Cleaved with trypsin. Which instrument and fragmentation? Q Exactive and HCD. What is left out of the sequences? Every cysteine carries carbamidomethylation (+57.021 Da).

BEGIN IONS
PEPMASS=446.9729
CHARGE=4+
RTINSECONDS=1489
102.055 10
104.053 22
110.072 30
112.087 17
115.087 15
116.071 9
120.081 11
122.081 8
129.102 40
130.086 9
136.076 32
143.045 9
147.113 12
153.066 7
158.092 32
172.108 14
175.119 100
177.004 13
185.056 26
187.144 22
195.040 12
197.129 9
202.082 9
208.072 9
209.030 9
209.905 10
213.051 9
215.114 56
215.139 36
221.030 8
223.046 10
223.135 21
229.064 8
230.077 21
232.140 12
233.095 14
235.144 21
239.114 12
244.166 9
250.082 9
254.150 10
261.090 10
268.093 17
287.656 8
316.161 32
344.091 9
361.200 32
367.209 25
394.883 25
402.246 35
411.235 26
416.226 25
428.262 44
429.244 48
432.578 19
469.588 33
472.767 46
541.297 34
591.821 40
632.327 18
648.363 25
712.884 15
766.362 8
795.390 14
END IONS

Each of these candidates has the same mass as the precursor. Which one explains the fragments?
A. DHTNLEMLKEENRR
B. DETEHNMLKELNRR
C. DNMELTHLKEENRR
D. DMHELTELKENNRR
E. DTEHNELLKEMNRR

Answer: C

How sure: near certain
Labelled peaks: 102.055 (imm. E); 104.053 (imm. M); 110.072 (imm. H); 112.087 (imm. R-NH3); 158.092 (y1-NH3); 175.119 (y1); 202.082 (a2); 213.051 (b2-NH3); 223.135 (y3(2+)); 230.077 (b2); 287.656 (y4(2+)); 344.091 (b3-NH3); 361.200 (y8(3+)); 394.883 (y9(3+)); 416.226 (y6(2+)); 432.578 (y10(3+)); 472.767 (y7(2+)); 541.297 (y8(2+)); 591.821 (y9(2+)); 648.363 (y10(2+)); 712.884 (y11(2+))